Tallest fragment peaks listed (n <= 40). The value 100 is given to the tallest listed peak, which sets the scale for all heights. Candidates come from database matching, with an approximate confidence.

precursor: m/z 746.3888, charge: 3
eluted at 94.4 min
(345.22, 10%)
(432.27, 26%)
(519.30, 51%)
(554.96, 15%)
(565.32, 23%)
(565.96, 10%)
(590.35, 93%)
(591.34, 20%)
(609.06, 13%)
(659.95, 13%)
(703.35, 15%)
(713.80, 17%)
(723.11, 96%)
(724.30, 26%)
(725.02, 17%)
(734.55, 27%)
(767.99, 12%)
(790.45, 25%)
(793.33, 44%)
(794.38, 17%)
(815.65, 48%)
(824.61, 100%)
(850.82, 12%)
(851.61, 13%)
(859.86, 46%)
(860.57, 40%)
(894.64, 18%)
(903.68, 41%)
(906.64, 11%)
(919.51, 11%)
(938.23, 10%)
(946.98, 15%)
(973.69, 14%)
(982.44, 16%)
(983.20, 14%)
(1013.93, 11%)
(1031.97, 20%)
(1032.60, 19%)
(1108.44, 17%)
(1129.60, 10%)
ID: IMQHSPVPMSPLESLASSAVR
Match probability: 99%
PTMs: none
Formula: C96H161N27O30S2
Monoisotopic mass: 2236.1344 Da
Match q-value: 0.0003
From protein: Pyruvate kinase (KIW84_073431, A0A9D4VQ02)
Location: 358-378
Taxon: Pisum sativum
Measured neutral mass: 2236.145 Da
Interpreted peaks:
y3: 345.22
y4: 432.27
y5: 519.30
y6: 590.35
y7: 703.35
y8: 790.45
y9: 919.51
y10: 1032.60
y11: 1129.60
y11(2+): 565.32
y12(2+): 609.06
y14(2+): 723.11
b7: 793.33
b10: 1108.44
b10(2+): 554.96
b12(2+): 659.95
b14(2+): 767.99
b15(2+): 824.61
b16(2+): 859.86
b17(2+): 903.68
b18(2+): 946.98
b19(2+): 982.44
b20(2+): 1031.97
b15-18(2+): 815.65
b17-18(2+): 894.64
b19-18(2+): 973.69
y6 iso1: 591.34
b7 iso1: 794.38

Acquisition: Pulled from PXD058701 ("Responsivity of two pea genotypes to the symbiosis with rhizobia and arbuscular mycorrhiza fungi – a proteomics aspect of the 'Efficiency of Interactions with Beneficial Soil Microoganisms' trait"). Derived from Lathyrus oleraceus. Conditions of this sample: strain: k-3358 (low responsive); material: root; treatment: non-inoculated control; time: 4 weeks growth; medium: non-sterile soil. Enzyme: trypsin. The measurements used LTQ Orbitrap as the mass spectrometer and CID for fragmentation. Fragment m/z values are accurate only to about 0.5.